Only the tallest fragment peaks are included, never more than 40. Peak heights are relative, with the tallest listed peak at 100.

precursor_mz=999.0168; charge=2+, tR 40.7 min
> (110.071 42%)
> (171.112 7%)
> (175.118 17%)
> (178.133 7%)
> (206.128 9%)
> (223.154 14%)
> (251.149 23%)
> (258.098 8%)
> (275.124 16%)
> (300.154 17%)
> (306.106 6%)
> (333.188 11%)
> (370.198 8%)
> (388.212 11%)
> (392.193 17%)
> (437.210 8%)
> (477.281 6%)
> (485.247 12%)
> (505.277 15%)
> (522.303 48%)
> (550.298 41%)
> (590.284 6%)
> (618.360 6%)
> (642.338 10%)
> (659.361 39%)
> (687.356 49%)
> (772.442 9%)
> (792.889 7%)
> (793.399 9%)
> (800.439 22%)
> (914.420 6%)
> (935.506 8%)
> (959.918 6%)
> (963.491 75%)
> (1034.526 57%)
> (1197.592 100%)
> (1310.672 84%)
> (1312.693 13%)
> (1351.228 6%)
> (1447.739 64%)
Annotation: {"y1 +R": 175.118, "y3 +AS": 333.188, "y5 +QE": 590.284, "y10": 1197.592, "y11 +L": 1310.672, "y12 +H": 1447.739, "y13^2 +H": 792.889, "b2 +LG": 171.112, "b3 +E": 300.154, "b5 +LH": 550.298, "b6 +H": 687.356, "b7 +L": 800.439, "b8 +Y": 963.491, "b9 +A": 1034.526, "a5": 522.303, "a6": 659.361, "a7": 772.442, "a8": 935.506, "internal LH-CO": 223.154, "internal LH": 251.149, "internal HH": 275.124, "internal GELH": 437.210, "internal HLYA": 485.247, "Imm-H": 110.071}
Suggested sequence: LGELHHLYAPLYQEASR
ID confidence: confident
Other contenders: none close
Formula: C91H137N25O26
Calculated mass: 1996.0167 Da
Precursor error: +1.2 ppm
Explained intensity: 84%
Order taken from the database: L1-G2, P10-Y12, Q13-E14, A15-S16

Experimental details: Experimental condition: run type: standard. Frag. method: HCD. The sample consists of synthetic peptides.